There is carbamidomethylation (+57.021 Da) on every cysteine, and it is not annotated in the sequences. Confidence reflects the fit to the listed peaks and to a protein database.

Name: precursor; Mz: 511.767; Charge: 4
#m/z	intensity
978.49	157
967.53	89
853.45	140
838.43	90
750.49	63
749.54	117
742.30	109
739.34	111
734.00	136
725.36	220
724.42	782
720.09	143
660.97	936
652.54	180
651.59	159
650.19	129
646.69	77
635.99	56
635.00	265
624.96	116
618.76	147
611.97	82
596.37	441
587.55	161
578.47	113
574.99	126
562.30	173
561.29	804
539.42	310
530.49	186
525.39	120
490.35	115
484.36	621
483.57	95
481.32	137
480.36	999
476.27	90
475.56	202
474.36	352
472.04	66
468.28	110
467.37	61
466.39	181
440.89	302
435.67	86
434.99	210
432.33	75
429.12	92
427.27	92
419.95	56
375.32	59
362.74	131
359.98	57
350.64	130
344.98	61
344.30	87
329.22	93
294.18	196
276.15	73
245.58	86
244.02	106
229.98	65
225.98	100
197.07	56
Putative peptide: ATVHIQVNDVNEYAPVFK
Certainty: 99%
Modifications: none
Molecular formula: C93H142N24O28
Monoisotopic mass: 2043.0425 Da
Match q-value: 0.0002
Measured neutral mass: 2043.039 Da
Residues whose order the peaks leave open: A1-T2, V3-V7, F17-K18
Peak annotations: 197.07 y3^2 | 276.15 y2-18 | 294.18 y2 | 362.74 y6^2 | 427.27 y7^2 | 432.33 b8^2 | 484.36 y8^2 | 490.35 y4 | 539.42 b10^2 | 561.29 y5 | 562.30 y5 13C | 596.37 b11^2 | 624.96 y16^3 | 660.97 b12^2 | 724.42 y6 | 725.36 y6 13C | 742.30 b13^2 | 749.54 b7 | 750.49 b7 13C | 853.45 y7 | 967.53 y8 | 978.49 b9

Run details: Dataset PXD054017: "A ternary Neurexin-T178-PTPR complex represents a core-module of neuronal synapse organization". Organisms in this study: Mus musculus and Rattus norvegicus. Conditions of this sample: material: brain membrane fraction; treatment: affinity purification with anti-NRX3; method: Orbitrap Elite, CID top10. The digestion used trypsin. MS2 resolution: low (0.5 m/z tolerance).